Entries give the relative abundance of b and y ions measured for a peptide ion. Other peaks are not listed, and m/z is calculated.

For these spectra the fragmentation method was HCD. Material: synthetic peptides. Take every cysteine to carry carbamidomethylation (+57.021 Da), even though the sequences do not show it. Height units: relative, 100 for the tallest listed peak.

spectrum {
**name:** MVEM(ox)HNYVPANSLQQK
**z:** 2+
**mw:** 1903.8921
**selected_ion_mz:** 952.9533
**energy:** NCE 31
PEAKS
147.113 : 3% "y1"
231.116 : 4% "b2"
275.171 : 7% "y2"
360.159 : 9% "b3"
403.230 : 5% "y3"
603.346 : 5% "y5"
644.253 : 4% "b5"
699.860 : 3% "y12^2"
717.389 : 5% "y6"
758.296 : 12% "b6"
885.479 : 100% "y8"
984.547 : 17% "y9"
1020.428 : 45% "b8"
1147.611 : 12% "y10"
1261.654 : 5% "y11"
1398.712 : 4% "y12"
}

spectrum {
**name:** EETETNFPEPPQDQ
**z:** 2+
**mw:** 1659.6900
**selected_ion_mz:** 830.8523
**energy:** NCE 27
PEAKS
147.076 : 8% "y1"
259.092 : 1% "b2"
262.103 : 7% "y2"
360.140 : 2% "b3"
390.162 : 1% "y3"
487.215 : 9% "y4"
489.183 : 2% "b4"
584.267 : 100% "y5"
590.230 : 2% "b5"
704.273 : 4% "b6"
713.310 : 2% "y6"
810.363 : 22% "y7"
851.342 : 12% "b7"
948.395 : 1% "b8"
957.431 : 11% "y8"
1077.437 : 4% "b9"
}

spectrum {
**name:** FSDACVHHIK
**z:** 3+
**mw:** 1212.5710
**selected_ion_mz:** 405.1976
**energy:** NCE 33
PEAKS
147.113 : 100% "y1"
235.108 : 15% "b2"
260.197 : 43% "y2"
397.211 : 33% "y6^2"
397.256 : 79% "y3"
432.729 : 94% "y7^2"
490.243 : 59% "y8^2"
533.759 : 86% "y9^2"
534.240 : 19% "b9^2"
534.315 : 80% "y4"
633.383 : 50% "y5"
793.414 : 50% "y6"
864.451 : 47% "y7"
}

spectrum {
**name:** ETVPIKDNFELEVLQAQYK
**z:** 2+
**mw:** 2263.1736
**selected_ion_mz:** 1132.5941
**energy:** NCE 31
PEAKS
147.113 : 10% "y1"
231.098 : 19% "b2"
310.176 : 36% "y2"
330.166 : 11% "b3"
427.219 : 6% "b4"
438.235 : 23% "y3"
509.272 : 54% "y4"
540.303 : 5% "b5"
587.293 : 4% "b10^2"
637.330 : 32% "y5"
643.835 : 3% "b11^2"
668.398 : 2% "b6"
708.356 : 18% "b12^2"
750.414 : 43% "y6"
757.891 : 7% "b13^2"
783.425 : 7% "b7"
814.432 : 3% "b14^2"
849.483 : 22% "y7"
862.946 : 38% "y14^2"
897.468 : 4% "b8"
913.980 : 3% "b16^2"
919.488 : 5% "y15^2"
968.015 : 100% "y16^2"
978.525 : 21% "y8"
1017.549 : 7% "y17^2"
1044.536 : 5% "b9"
1059.541 : 4% "b18^2"
1068.073 : 2% "y18^2"
1091.609 : 17% "y9"
1173.579 : 6% "b10"
1220.652 : 18% "y10"
1286.663 : 4% "b11"
1367.721 : 10% "y11"
1415.705 : 8% "b12"
1481.763 : 14% "y12"
1514.774 : 6% "b13"
1596.790 : 30% "y13"
1627.858 : 6% "b14"
1724.885 : 11% "y14"
1826.953 : 3% "b16"
1837.969 : 3% "y15"
1935.022 : 10% "y16"
}